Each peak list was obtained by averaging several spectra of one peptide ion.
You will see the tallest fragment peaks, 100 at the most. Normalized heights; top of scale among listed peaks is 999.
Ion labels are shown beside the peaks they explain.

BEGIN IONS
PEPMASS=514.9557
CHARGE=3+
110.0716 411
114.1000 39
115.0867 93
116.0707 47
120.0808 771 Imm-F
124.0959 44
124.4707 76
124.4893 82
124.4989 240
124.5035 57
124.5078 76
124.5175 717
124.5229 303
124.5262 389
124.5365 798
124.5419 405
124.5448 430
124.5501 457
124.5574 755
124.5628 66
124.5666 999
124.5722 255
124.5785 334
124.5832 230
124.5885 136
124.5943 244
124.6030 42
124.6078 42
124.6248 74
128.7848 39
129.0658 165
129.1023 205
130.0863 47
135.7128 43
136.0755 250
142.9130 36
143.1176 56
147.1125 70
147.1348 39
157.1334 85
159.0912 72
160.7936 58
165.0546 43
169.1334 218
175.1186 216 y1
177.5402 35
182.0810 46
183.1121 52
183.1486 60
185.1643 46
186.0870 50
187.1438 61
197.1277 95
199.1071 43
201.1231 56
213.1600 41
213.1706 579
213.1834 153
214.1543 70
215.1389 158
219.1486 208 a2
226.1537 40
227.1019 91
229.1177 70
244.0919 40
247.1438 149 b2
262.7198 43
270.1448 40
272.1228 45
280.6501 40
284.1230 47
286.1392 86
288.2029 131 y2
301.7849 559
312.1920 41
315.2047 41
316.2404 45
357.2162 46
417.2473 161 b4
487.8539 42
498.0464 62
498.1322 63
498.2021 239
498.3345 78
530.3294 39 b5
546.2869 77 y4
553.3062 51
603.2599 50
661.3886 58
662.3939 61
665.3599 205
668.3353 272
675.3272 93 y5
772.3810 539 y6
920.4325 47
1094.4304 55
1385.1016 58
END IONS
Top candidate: VFIGIQLPEEEIR (0.99)
PTMs: none
Theoretical neutral mass: 1541.8453 Da
Bonds covered: 8 of 12
Protein match: Zinc chaperone YjiA (yjiA, P24203)
Location: 298-310
Order not fixed by the main ion series: V1-F2, I3-G4, Q6-L7

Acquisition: Sample: Escherichia coli. These are HCD spectra.